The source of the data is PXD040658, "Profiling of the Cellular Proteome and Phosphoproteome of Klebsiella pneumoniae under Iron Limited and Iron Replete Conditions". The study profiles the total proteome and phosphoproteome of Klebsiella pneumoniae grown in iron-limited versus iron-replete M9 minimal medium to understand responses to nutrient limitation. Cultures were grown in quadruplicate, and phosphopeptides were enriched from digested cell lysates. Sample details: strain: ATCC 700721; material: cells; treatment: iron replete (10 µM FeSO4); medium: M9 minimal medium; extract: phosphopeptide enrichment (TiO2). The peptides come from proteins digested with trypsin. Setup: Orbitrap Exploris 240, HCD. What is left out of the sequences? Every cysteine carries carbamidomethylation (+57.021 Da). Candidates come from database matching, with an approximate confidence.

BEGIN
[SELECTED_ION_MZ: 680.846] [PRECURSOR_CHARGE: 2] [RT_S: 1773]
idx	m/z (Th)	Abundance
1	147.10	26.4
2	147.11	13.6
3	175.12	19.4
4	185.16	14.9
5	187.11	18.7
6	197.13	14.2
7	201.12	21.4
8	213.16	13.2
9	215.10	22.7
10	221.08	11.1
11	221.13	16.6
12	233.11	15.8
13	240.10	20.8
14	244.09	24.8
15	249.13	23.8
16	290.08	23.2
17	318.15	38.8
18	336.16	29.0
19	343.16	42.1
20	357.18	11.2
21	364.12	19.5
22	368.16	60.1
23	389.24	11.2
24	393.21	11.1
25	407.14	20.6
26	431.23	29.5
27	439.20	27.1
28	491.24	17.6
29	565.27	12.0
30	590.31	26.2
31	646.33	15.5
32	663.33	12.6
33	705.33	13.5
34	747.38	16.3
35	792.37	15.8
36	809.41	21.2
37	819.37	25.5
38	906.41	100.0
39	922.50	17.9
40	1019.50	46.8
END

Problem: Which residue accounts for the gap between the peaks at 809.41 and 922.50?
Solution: Here the gap is 113.09, a match for leucine or isoleucine (L/I) with its residue mass of 113.08.

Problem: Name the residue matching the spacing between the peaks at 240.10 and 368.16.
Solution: Peak-to-peak difference 128.06; matches glutamine (Q), residue mass 128.06.

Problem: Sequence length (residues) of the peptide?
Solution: It contains 11 residues.

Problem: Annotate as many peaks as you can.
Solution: 147.11 = y1+ +K | 389.24 = y3+ +LE | 809.41 = y6+ +QYE | 922.50 = y7+ +L | 240.10 = b2+ +(-17.03)-QQ | 368.16 = b3+ +Q | 439.20 = b4+ +A | 663.33 = y5-H2O+

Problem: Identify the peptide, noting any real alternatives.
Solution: (-17.03)-QQQALQYELEK
ID confidence: very high, 99%
Other possibilities: none
Likely also present: VDQLSNDVNAMR, 2+, precursor 681.33. Ions: 175.12 = y1+ | 215.10 = b2+ | 343.16 = b3+ | 491.24 = y4+ | 590.31 = y5+ | 906.41 = y8+ | 1019.50 = y9+